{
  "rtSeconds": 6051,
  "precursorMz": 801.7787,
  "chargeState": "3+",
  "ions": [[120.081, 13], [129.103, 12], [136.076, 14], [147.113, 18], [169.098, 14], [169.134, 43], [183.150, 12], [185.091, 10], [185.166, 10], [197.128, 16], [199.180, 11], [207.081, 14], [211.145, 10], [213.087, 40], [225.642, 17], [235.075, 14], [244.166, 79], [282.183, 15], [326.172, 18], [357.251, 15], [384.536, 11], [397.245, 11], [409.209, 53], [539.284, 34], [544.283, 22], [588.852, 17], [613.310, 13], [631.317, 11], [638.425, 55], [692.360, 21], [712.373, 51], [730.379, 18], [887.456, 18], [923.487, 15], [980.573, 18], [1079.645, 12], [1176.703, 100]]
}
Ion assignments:
ion	m/z
y1 +K	147.113
y2 +P	244.166
y3 +L	357.251
y6 +PAI	638.425
y9 +ENV	980.573
y10 +V	1079.645
y11 +P	1176.703
y11 2+	588.852
b2 +M(ox)S	235.075
b5 +PIV	544.283
b6 +S	631.317
b7 +V	730.379
y1-H2O	129.103
b6-H2O	613.310
b7-H2O	712.373
a2	207.081
AP internal	169.098
VP-CO internal	169.134
PI-CO internal	183.150
SP internal	185.091
VP internal	197.128
PI internal	211.145
PD internal	213.087
PAI internal	282.183
PDI internal	326.172
SPIV internal	397.245
PVENV internal	539.284
Matches:
- M(ox)SPIVSVPDITAPVENVPAILPK (very strong)
Precursor error: +0.5 ppm | Cleavages seen: 11 of 22 | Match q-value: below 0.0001 | Protein: Threonine dehydratase 2 biosynthetic, chloroplastic (TD2, P25306) | Location: 53-75 | Protein's organism: Solanum lycopersicum | Order not shown by the fragments: M1-S2, P3-V5, P8-A12, E15-V17, P18-I20

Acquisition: Sample: Solanum lycopersicum. Recorded for this sample: strain: Micro-Tom; material: stamens from 10 mm floral buds. Proteins were cut into peptides with trypsin. Acquisition instrument: Q Exactive.